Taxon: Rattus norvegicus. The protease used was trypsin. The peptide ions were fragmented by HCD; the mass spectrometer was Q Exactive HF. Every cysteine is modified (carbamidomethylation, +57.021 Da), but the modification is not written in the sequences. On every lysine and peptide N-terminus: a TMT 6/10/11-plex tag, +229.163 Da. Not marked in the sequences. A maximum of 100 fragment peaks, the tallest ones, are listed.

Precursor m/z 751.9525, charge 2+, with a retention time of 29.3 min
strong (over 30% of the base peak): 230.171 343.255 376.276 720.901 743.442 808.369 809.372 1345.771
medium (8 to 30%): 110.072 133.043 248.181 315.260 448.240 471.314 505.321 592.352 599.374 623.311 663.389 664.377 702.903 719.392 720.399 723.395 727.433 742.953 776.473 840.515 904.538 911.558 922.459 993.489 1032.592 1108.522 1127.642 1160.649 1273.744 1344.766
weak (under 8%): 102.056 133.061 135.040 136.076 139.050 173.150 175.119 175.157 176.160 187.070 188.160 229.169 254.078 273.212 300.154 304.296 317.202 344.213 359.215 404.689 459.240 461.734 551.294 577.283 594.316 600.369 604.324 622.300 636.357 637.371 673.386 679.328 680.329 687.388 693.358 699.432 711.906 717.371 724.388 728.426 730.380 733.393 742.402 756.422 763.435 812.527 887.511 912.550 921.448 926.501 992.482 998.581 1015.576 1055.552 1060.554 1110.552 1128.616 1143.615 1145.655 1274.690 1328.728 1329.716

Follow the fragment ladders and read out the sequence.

The precursor is at m/z 751.9525, its charge is 2+, and its neutral mass is 1501.890 Da.

The y-ion series, read from the C-terminus, with a start of 19.018 (water plus a proton):
y1 376.276: +357.258 = K(+229.16)
y2 505.321: +129.045 = E
y3 592.352: +87.031 = S
y4 663.389: +71.037 = A
y5 776.473: +113.084 = L/I
y6 904.538: +128.065 = Q
y7 1032.592: +128.054 = Q
y8 1160.649: +128.057 = Q
From the final y ion to the whole peptide (MH+): 342.25 = L/I with the terminal +229.16

Beginning at a proton (1.007), read the b ions from the N-terminus:
b1 343.255: +342.248 = L/I with the terminal +229.16
b2 471.314: +128.059 = Q
b3 599.374: +128.060 = Q
b4 727.433: +128.059 = Q
b5 840.515: +113.082 = L/I
b6 911.558: +71.043 = A
b7 998.581: +87.023 = S
From the last b ion to the whole peptide (MH+ - H2O): 486.31 = a mass that would fit E + K(+229.16)

This spectrum was matched to LQQQLASEK, which has a computed mass of 1501.887 Da. The mass differences alone cannot distinguish L from I.

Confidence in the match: near certain, 99%
Fragment ions: 376.276 y1, 505.321 y2, 592.352 y3, 663.389 y4, 776.473 y5, 904.538 y6, 1032.592 y7, 1160.649 y8, 343.255 b1, 471.314 b2, 599.374 b3, 727.433 b4, 840.515 b5, 911.558 b6, 998.581 b7, 887.511 y6-NH3, 1143.615 y8-NH3, 315.260 a1, 699.432 a4, 812.527 a5, 742.953 prec-H2O^2, 743.442 prec-NH3^2, 102.056 imm. E, 230.171 intact tag